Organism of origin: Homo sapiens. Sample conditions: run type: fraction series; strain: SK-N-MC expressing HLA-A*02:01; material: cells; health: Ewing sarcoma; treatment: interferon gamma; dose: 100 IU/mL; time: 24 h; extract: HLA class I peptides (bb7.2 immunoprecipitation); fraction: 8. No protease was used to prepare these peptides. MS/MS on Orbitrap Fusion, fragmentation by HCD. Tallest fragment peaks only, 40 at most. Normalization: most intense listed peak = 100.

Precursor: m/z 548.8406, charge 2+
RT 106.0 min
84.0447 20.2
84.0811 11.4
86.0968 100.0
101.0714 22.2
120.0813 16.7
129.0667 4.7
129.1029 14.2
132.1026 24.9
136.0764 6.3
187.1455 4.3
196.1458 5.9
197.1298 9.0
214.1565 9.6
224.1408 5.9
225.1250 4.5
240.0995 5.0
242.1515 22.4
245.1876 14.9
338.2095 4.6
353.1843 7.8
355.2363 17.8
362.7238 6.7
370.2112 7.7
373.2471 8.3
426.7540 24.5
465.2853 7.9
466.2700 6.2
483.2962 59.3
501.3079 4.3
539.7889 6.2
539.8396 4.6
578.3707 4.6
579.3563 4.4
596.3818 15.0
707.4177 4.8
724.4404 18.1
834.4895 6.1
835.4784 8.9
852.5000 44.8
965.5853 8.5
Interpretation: QLLQLQQLL (prob. 99%)
Chemical formula: C50H89N13O14
Calculated mass: 1095.6652 Da
Explained intensity: 79%
Cleavages seen: 7 of 8
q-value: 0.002
Protein match: Cip1-interacting zinc finger protein (CIZ1, Q9ULV3)
Taxon: Homo sapiens
Precursor neutral mass: 1095.667 Da
Annotation:
- 86.0968: imm. L/I
- 483.2962: b4
- 852.5000: b7
- 132.1026: y1
- 242.1515: b2
- 101.0714: a1
- 84.0447: imm. Q-NH3
- 724.4404: b6
- 355.2363: b3
- 596.3818: b5
- 245.1876: y2
- 214.1565: a2
- 835.4784: b7-NH3
- 965.5853: b8
- 373.2471: y3
- 465.2853: b4-H2O
- 370.2112: internal-QLQ
- 466.2700: b4-NH3
- 834.4895: b7-H2O
- 224.1408: b2-H2O
- 707.4177: b6-NH3
- 539.8396: prec-H2O 2+
- 578.3707: b5-H2O
- 338.2095: b3-NH3
- 225.1250: b2-NH3
- 579.3563: b5-NH3
- 501.3079: y4